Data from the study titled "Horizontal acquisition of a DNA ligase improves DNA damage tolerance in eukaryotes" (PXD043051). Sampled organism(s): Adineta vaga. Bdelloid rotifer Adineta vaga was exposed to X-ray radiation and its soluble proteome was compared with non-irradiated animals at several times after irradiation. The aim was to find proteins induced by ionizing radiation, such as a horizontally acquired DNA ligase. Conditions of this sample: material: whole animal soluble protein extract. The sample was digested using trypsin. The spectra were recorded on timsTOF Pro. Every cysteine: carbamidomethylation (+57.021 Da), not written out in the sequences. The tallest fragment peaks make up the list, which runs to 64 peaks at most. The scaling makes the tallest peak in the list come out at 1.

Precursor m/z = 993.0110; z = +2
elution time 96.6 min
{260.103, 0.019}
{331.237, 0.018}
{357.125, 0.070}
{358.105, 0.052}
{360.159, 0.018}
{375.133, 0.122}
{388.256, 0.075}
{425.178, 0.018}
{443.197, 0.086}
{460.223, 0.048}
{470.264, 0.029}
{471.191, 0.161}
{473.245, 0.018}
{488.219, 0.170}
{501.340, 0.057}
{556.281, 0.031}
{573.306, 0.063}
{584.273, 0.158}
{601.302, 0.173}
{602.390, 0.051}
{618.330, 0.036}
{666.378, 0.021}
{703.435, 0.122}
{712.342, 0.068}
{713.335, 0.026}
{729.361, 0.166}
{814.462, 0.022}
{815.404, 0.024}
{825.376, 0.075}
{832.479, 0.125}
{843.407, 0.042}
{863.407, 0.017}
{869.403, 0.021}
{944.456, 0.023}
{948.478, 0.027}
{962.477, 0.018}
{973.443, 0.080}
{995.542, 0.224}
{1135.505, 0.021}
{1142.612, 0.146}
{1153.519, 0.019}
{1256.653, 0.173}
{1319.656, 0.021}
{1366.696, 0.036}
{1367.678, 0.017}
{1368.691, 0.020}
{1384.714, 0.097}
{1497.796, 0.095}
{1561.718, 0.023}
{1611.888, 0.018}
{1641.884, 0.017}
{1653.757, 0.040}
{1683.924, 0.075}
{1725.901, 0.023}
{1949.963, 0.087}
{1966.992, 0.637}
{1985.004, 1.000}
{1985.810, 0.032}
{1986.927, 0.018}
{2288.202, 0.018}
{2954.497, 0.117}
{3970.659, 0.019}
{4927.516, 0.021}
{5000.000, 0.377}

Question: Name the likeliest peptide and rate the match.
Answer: QMDLLQNFYETTLGALK
Confidence: 0.99
Other candidates: n/a

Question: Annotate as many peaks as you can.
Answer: 331.24 (y(3)) | 388.26 (y(4)) | 501.34 (y(5)) | 602.39 (y(6)) | 703.44 (y(7)) | 832.48 (y(8)) | 995.54 (y(9)) | 1142.61 (y(10)) | 1256.65 (y(11)) | 1384.71 (y(12)) | 1497.80 (y(13)) | 1725.90 (y(15)) | 260.10 (b(2)) | 375.13 (b(3)) | 488.22 (b(4)) | 601.30 (b(5)) | 729.36 (b(6)) | 843.41 (b(7)) | 814.46 (y(8)-H2O) | 1366.70 (y(12)-H2O) | 1367.68 (y(12)-NH3) | 357.13 (b(3)-H2O) | 358.11 (b(3)-NH3) | 471.19 (b(4)-NH3) | 584.27 (b(5)-NH3) | 712.34 (b(6)-NH3) | 973.44 (b(8)-NH3) | 460.22 (a(4)) | 573.31 (a(5)) | 815.40 (a(7)) | 1985.00 (p) | 360.16 (int MDL) | 470.26 (int DLLQ) | 473.25 (int MDLL) | 1368.69 (y(12)-NH3 isotope)

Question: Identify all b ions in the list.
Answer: b2, b3, b4, b5, b6 and b7.

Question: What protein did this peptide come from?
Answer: COP9 signalosome complex subunit 2 (BJG266_LOCUS14241, A0A814EGZ7, Adineta steineri), residues 190 to 206; number of other genes with the same peptide: 1.

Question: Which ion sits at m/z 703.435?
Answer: The signal at m/z 703.435 corresponds to y(7), namely the last 7 residues (TTLGALK), charge 1+.

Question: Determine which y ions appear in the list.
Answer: y3, y4, y5, y6, y7, y8, y9, y10, y11, y12, y13 and y15.